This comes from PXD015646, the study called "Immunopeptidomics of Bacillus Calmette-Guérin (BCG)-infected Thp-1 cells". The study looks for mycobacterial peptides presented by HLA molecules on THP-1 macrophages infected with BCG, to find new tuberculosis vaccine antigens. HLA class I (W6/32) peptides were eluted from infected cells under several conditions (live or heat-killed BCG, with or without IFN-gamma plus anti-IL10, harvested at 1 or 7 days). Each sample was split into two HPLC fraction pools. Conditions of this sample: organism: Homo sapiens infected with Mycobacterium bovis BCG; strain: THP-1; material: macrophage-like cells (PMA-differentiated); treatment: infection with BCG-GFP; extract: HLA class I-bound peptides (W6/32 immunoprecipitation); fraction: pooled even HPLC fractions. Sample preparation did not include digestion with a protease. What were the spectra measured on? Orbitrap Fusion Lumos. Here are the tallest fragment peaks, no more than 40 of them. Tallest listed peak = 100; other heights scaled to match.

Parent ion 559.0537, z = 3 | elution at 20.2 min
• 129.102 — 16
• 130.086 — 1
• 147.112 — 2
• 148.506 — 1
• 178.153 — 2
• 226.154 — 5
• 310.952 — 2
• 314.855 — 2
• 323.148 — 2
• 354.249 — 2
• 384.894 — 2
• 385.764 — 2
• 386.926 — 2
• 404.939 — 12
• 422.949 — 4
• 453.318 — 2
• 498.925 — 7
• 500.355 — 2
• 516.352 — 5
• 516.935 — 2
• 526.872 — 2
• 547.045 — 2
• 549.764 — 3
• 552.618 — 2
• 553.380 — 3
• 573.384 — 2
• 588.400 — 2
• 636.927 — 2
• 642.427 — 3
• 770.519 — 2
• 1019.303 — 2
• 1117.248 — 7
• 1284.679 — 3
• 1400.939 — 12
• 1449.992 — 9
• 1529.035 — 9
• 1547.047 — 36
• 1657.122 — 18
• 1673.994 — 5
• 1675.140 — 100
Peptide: KPKVVKPKKAAPKKK, probability 99%
Precursor mass error: -0.2 ppm
Backbone bonds with an ion: 10 of 14
Measured neutral mass: 1674.139 Da
Order not shown by the fragments: V5-K8
Peaks accounted for:
147.112 → y1
500.355 → y4
642.427 → y6
770.519 → y7
385.764 → y7²⁺
1449.992 → y13
1547.047 → y14
516.352 → y14³⁺
226.154 → b2
354.249 → b3
453.318 → b4
588.400 → b11²⁺
636.927 → b12²⁺
1400.939 → b13
1529.035 → b14
129.102 → y1-H2O
130.086 → y1-NH3
553.380 → prec-NH3³⁺
1675.140 → prec